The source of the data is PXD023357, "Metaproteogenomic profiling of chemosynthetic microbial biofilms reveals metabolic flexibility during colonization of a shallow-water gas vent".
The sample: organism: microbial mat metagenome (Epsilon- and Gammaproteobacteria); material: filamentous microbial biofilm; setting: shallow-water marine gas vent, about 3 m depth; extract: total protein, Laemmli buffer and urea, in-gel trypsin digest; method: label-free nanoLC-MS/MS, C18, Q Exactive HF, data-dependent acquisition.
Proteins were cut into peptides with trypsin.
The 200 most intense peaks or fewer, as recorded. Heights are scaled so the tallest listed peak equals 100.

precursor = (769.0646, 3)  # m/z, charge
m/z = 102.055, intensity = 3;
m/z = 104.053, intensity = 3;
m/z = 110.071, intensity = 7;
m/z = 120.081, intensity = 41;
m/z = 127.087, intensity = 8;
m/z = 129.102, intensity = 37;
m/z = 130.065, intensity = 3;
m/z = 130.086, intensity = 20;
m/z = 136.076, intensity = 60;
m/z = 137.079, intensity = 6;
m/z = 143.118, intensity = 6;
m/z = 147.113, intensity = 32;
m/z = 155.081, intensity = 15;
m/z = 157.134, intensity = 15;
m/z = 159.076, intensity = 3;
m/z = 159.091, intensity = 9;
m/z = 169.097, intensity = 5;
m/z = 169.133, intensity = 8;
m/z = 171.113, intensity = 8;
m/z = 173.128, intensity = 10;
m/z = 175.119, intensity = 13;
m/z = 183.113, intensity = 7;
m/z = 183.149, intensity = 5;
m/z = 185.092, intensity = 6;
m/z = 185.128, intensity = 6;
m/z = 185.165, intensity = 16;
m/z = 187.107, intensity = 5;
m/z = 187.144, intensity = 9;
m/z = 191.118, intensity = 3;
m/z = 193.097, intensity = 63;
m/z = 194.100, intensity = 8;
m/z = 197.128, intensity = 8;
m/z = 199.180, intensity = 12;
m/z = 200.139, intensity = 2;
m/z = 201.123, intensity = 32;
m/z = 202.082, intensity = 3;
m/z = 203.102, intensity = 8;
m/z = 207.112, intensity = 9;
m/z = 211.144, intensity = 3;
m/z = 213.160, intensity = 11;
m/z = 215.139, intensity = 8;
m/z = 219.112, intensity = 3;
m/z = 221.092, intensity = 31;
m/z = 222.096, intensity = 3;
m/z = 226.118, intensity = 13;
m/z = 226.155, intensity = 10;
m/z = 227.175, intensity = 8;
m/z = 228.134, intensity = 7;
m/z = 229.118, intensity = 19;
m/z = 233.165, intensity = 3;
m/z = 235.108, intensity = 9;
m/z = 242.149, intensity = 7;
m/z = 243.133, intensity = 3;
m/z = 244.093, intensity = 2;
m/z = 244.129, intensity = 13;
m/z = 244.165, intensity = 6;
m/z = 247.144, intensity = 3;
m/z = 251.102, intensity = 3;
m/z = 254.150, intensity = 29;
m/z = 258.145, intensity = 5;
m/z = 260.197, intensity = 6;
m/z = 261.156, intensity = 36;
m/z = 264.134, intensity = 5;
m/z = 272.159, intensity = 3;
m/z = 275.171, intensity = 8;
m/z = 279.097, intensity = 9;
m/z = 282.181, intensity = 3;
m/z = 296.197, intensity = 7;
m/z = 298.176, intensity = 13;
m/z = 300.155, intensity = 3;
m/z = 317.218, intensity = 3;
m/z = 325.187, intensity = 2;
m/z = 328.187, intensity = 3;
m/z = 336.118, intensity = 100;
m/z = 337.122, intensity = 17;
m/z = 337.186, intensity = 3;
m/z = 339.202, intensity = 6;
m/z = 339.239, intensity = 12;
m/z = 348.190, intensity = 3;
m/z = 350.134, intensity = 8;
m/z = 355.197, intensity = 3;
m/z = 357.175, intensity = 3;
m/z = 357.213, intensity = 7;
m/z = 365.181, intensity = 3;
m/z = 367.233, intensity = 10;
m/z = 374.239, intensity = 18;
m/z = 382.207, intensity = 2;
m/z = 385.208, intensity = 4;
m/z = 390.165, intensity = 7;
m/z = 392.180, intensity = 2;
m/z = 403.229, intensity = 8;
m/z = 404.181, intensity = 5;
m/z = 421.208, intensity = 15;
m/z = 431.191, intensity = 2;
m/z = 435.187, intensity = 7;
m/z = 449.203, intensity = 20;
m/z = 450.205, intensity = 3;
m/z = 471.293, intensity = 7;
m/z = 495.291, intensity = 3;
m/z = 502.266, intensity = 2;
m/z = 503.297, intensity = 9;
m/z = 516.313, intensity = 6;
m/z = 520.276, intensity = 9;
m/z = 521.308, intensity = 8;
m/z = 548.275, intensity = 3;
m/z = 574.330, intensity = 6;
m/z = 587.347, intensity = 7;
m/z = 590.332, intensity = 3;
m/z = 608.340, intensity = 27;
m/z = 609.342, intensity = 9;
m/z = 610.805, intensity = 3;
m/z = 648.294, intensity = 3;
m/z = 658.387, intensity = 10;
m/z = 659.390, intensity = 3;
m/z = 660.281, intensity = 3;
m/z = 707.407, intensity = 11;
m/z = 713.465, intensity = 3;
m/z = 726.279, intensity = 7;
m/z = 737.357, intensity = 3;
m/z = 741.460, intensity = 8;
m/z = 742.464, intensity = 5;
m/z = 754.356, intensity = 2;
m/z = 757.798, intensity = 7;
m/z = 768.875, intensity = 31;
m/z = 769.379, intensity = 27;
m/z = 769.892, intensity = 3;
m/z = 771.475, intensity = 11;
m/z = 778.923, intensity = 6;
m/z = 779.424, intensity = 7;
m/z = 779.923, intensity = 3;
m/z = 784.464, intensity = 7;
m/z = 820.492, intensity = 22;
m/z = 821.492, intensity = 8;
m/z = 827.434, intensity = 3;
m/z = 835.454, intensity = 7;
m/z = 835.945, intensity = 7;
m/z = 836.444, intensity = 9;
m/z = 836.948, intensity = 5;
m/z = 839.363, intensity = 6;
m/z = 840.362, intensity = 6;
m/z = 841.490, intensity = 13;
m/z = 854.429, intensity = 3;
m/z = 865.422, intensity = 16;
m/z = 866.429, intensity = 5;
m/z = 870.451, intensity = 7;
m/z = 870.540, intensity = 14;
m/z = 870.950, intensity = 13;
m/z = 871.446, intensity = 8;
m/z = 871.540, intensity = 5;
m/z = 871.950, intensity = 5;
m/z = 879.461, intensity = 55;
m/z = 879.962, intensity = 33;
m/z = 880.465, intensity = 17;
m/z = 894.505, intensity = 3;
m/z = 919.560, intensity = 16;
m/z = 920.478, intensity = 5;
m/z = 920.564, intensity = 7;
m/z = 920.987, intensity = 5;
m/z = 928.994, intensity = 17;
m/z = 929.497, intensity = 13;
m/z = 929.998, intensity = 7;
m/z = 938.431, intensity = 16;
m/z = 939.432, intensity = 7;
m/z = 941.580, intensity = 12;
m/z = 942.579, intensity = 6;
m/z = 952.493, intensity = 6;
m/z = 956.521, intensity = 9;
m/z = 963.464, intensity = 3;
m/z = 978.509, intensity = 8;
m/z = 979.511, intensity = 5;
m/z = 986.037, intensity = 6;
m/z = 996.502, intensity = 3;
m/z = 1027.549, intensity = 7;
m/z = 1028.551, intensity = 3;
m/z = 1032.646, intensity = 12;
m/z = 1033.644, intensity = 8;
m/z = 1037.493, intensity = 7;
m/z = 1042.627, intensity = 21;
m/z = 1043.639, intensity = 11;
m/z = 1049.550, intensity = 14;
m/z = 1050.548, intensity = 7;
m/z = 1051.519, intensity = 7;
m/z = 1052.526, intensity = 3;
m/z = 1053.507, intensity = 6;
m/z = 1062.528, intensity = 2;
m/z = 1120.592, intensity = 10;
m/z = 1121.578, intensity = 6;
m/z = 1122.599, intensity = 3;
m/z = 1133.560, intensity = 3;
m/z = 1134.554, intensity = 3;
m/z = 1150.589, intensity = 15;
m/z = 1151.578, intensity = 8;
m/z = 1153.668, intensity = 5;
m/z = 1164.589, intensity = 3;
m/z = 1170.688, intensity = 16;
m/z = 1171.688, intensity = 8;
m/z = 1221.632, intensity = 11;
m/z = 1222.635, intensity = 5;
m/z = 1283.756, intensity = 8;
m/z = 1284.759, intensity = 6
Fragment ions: H immonium = 110.071; F immonium = 120.081; y1-H2O = 129.102; y1-NH3 = 130.086; Y immonium = 136.076; Y immonium iso1 = 137.079; y1 = 147.113; int(GT) = 159.076; int(VS-H2O) = 169.097; int(LV-CO) = 185.165; int(VS) = 187.107; a2 = 193.097; a2 iso1 = 194.100; int(LN-CO) = 200.139; int(DL-CO) = 201.123; int(SN) = 202.082; int(SF-CO) = 207.112; int(LV) = 213.160; b2 = 221.092; b2 iso1 = 222.096; int(LN) = 228.134; int(DL) = 229.118; int(SF) = 235.108; y2-NH3 = 244.129; int(YD-CO) = 251.102; y2 = 261.156; int(YD) = 279.097; int(DLV) = 328.187; b3 = 336.118; b3 iso1 = 337.122; int(SFL) = 348.190; y3-NH3 = 357.213; y3 = 374.239; int(YDL) = 392.180; a4 = 421.208; b4-H2O = 431.191; b4 = 449.203; b4 iso1 = 450.205; y4-H2O = 503.297; a5 = 520.276; y4 = 521.308; b5 = 548.275; y5-H2O = 590.332; y5 = 608.340; y5 iso1 = 609.342; y6 = 707.407; y14^2+ = 778.923; y14^2+ iso1 = 779.424; y14^2+ iso2 = 779.923; y7 = 820.492; y7 iso1 = 821.492; y15-NH3^2+ = 827.434; y15^2+ = 835.945; y15^2+ iso1 = 836.444; y15^2+ iso2 = 836.948; y16-H2O^2+ = 870.451; y16-NH3^2+ = 870.950; y16-NH3^2+ iso1 = 871.446; y16-NH3^2+ iso2 = 871.950; y16^2+ = 879.461; y16^2+ iso1 = 879.962; y16^2+ iso2 = 880.465; y8 = 919.560; y17-NH3^2+ = 920.478; y8 iso1 = 920.564; y17-NH3^2+ iso1 = 920.987; y17^2+ = 928.994; y17^2+ iso1 = 929.497; y17^2+ iso2 = 929.998; y9 = 1032.646; y9 iso1 = 1033.644; y11 = 1283.756; y11 iso1 = 1284.759
Plausible peptides:
  GYDLVSNGTDNHLVLVSFLNK, confident, 99%
Elemental formula: C103H161N27O33 | Precursor mass error: -1.3 ppm | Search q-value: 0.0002